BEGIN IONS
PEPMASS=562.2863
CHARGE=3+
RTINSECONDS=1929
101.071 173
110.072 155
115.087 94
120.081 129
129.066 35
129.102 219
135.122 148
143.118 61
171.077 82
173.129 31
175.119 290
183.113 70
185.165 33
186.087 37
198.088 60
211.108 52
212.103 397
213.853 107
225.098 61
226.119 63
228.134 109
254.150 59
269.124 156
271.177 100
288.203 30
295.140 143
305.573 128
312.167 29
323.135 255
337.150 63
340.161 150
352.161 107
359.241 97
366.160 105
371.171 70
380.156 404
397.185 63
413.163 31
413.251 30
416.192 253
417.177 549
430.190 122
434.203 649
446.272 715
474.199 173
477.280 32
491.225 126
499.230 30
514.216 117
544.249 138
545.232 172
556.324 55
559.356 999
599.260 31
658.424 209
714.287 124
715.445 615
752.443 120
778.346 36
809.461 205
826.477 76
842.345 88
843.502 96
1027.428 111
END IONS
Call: LNSHM(ox)DQQGVISAIR
Certainty: 0.95
Precursor mass error: +0.5 ppm; Bond coverage: 11 of 14; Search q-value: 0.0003; Organism: Mus musculus; Measured neutral mass: 1683.837 Da; Peptide ends: one end was not made by the enzyme; Residues the ladder does not order: L1-N2, S3-M5
Interpreted peaks:
y5 559.356
y4 446.272
y7 715.445
y1 175.119
y6 658.424
imm. Q 101.071
imm. H 110.072
b6 714.287
b9²⁺ 514.216
b9 1027.428
b2 228.134
y2-NH3 271.177
y3 359.241
y8 843.502
b7 842.345
y8-NH3 826.477
b2-NH3 211.108
b7-CH4SO 778.346
y9-H2O²⁺ 477.280
b5 599.260
b7-NH3²⁺ 413.163
y8-H2O²⁺ 413.251
y2 288.203

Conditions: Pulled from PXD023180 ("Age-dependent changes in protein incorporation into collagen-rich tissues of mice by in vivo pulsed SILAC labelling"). The sample was prepared from Mus musculus. The sample: treatment: pulsed SILAC heavy lysine diet. Enzymatic digestion was performed using trypsin. Fragmentation was done with HCD.